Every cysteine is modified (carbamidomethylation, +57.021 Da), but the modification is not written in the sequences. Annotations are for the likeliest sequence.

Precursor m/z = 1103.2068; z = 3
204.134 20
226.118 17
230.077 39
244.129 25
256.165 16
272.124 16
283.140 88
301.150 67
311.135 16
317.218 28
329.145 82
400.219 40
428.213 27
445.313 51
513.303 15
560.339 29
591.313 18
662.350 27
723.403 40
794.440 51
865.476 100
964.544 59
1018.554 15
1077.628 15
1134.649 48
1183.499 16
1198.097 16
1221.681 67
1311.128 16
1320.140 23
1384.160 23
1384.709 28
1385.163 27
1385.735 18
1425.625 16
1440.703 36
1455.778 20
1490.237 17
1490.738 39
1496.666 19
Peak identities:
  204.134 y2 +GK
  317.218 y3 +L
  445.313 y4 +K
  560.339 y5 +D
  723.403 y6 +Y
  794.440 y7 +A
  865.476 y8 +A
  964.544 y9 +V
  1077.628 y10 +L
  1134.649 y11 +G
  1221.681 y12 +S
  1455.778 y14 +AY
  1198.097 y21(2+)
  1384.160 y24(2+) +EQD
  1440.703 y25(2+) +L
  1490.237 y26(2+) +V
  230.077 b3 +GDG
  329.145 b4 +V
  428.213 b5 +V
  1311.128 y23-NH3(2+)
  311.135 b4-H2O
  301.150 a4
  400.219 a5
  244.129 internal DK
  256.165 internal GVV
  272.124 internal DGV
  1490.738 y26(2+) 13C
Possible identities: {"GDGVVLEQDFYRNETEAYSGLVAAYDKLGK": 0.99}
Mods: none
Intensity explained: 75%
Observed mass: 3306.599 Da
Residues whose order the peaks leave open: G1-G3, E7-D9, F10-E16, A17-Y18, G29-K30

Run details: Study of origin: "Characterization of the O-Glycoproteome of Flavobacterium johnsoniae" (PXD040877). In terms of species, the sample is from Flavobacterium johnsoniae UW101. The sample: strain: UW101; extract: SDS-PAGE gel bands, trypsin digest. Digested with trypsin. Mass spectrometer: Orbitrap Fusion Lumos.